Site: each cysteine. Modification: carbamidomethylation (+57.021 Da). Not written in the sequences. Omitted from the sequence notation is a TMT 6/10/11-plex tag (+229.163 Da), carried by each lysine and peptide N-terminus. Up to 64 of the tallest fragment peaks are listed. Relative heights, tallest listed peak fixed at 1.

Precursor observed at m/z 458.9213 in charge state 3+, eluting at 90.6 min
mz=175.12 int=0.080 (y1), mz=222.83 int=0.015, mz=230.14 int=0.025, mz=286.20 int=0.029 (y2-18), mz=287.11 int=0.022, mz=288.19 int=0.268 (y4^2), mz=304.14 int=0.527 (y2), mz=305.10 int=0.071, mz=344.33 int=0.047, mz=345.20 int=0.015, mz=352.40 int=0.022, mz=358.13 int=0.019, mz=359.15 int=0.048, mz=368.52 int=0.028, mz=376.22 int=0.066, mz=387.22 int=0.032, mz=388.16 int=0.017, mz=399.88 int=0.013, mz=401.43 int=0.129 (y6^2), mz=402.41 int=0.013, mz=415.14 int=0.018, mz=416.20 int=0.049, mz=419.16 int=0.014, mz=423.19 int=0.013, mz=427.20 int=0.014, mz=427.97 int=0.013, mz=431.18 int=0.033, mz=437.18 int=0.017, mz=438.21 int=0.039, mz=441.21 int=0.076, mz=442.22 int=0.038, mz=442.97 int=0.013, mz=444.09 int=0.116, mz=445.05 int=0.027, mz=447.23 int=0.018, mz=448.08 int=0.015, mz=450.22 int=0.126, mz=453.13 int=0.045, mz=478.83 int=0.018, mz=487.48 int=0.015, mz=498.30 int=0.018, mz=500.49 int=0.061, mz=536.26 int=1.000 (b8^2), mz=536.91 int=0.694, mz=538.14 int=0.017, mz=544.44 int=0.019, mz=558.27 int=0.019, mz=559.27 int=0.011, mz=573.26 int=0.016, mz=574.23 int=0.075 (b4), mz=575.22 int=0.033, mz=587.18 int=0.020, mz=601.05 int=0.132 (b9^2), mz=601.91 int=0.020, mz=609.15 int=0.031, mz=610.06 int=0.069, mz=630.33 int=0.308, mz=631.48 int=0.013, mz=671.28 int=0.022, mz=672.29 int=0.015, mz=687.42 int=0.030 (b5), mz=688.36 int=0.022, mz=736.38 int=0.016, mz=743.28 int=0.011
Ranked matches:
- SAGELLRDER | high, 99%
Mods: only the fixed ones
Intensity explained: 47%
Bond coverage: 5 of 9
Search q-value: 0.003
Protein: UMP-CMP kinase (Cmpk1, Q4KM73)
Observed mass: 1373.742 Da

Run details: Taxon: Rattus norvegicus. enzyme=trypsin. Recorded with CID fragmentation (instrument: Orbitrap Fusion Lumos). Fragment tolerance: 0.5 m/z.